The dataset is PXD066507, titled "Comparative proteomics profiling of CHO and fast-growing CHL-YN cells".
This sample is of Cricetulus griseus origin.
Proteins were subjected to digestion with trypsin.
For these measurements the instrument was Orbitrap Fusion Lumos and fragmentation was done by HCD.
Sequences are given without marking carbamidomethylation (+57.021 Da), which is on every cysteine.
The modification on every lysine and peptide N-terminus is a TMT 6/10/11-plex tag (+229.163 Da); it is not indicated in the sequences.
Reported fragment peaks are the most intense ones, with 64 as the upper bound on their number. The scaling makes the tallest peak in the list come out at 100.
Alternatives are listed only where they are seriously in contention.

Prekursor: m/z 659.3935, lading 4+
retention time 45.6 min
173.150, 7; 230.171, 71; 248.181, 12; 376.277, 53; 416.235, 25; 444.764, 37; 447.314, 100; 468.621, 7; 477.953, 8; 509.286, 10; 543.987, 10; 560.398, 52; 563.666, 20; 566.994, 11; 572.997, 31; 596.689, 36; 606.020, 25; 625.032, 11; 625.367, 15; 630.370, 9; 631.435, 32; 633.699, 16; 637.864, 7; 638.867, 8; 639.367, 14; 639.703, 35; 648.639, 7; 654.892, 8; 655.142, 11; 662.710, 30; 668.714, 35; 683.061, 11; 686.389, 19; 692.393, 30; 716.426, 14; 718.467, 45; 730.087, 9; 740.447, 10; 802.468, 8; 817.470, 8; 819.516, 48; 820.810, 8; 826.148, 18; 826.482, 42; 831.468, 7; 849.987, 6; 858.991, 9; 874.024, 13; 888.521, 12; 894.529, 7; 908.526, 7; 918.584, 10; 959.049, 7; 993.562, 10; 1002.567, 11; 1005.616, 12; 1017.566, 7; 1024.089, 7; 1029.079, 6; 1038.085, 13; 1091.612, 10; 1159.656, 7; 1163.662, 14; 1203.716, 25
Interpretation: ADKDEGKPTSVTSALAK (99%)
Molecular formula: C104[13C]16H204N24[15N]4O36 | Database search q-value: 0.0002
What each peak is:
cleaved tag	230.17
y1	376.28
b2	416.24
b4^2+	444.76
y2	447.31
b7^3+	477.95
b5^2+	509.29
b9^3+	543.99
y3	560.40
b10^3+	573.00
b11^3+	606.02
y4	631.44
b12^3+	639.70
p-H2O^4+	654.89
p-NH3^4+	655.14
b13^3+	668.71
b14^3+	692.39
b7^2+	716.43
y5	718.47
b15^3+	730.09
y15^3+	740.45
y6	819.52
b10-H2O^2+	849.99
b10^2+	858.99
y13^2+	874.02
b4	888.52
b11^2+	908.53
y7	918.58
b12^2+	959.05
b13-H2O^2+	993.56
b13^2+	1002.57
y8	1005.62
b5	1017.57
b14-H2O^2+	1029.08
b14^2+	1038.09
y10	1203.72